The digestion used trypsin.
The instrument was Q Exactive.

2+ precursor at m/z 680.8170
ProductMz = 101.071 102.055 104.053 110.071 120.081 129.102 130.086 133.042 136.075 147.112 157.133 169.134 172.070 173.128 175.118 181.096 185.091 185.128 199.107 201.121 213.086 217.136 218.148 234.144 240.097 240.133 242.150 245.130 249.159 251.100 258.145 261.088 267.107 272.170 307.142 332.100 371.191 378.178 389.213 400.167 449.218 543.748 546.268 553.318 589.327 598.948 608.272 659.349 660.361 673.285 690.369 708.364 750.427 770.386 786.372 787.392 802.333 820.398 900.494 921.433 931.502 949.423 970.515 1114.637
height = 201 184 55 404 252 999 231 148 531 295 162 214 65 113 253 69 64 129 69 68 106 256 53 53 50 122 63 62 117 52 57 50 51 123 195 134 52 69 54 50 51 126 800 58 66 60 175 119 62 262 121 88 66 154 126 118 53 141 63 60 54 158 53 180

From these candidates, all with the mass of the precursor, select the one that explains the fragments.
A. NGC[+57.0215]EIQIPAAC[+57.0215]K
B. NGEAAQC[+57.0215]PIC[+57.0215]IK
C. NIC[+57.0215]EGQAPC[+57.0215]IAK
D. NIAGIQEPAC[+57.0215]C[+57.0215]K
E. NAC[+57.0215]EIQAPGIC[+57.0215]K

A
Compare the matched b and y ions: 9 for A, 2 for B, 3 for C, 2 for D and 2 for E.

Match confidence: fairly high, 90%
Ion assignments: 147.11 (y1) | 307.14 (y2) | 378.18 (y3) | 449.22 (y4) | 546.27 (y5) | 659.35 (y6) | 900.49 (y8) | 172.07 (b2) | 332.10 (b3) | 129.10 (y1-H2O) | 130.09 (y1-NH3) | 770.39 (y7-NH3) | 240.13 (int PAA) | 371.19 (int EIQ) | 101.07 (immonium Q) | 102.06 (immonium E) | 133.04 (immonium C(cam))